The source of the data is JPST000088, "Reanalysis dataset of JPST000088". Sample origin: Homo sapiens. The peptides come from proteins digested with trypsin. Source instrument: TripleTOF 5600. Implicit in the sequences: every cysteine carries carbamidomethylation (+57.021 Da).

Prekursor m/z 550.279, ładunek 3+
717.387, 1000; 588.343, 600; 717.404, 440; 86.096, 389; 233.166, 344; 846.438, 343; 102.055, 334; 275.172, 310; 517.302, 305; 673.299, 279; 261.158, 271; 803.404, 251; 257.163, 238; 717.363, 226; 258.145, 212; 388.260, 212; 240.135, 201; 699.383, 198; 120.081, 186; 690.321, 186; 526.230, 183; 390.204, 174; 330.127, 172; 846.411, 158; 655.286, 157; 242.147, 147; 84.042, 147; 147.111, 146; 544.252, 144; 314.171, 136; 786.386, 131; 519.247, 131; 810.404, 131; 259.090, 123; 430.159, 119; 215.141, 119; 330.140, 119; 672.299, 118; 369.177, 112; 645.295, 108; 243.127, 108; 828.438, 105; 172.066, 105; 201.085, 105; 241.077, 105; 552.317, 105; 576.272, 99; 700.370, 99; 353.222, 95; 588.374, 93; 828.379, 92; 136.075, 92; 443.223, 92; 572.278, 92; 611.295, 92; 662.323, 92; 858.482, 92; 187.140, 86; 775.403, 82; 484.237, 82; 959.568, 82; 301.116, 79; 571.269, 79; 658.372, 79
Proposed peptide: FLEEGNLEEAEIQK - 0.99
Formula: C72H113N17O27 | Monoisotopic mass: 1647.7992 Da | Share of listed intensity explained: 58% | Source protein: Oxysterol-binding protein-related protein 3 (OSBPL3, Q9H4L5) | Residues: 816-829 | Observed mass: 1647.815 Da
Peak assignments: 86.10 [Imm-L/I]; 102.06 [Imm-E]; 120.08 [Imm-F]; 147.11 [y1+]; 233.17 [a2+]; 257.16 [y2-H2O+]; 258.15 [y2-NH3+]; 261.16 [b2+]; 275.17 [y2+]; 301.12 [internal EGN]; 388.26 [y3+]; 390.20 [b3+]; 430.16 [internal EEGN]; 517.30 [y4+]; 519.25 [b4+]; 576.27 [b5+]; 588.34 [y5+]; 662.32 [a6+]; 672.30 [b6-H2O+]; 673.30 [b6-NH3+]; 690.32 [b6+]; 699.38 [y6-H2O+]; 700.37 [y6-NH3+]; 717.39 [y6+]; 775.40 [a7+]; 786.39 [b7-NH3+]; 803.40 [b7+]; 846.41 [y7+]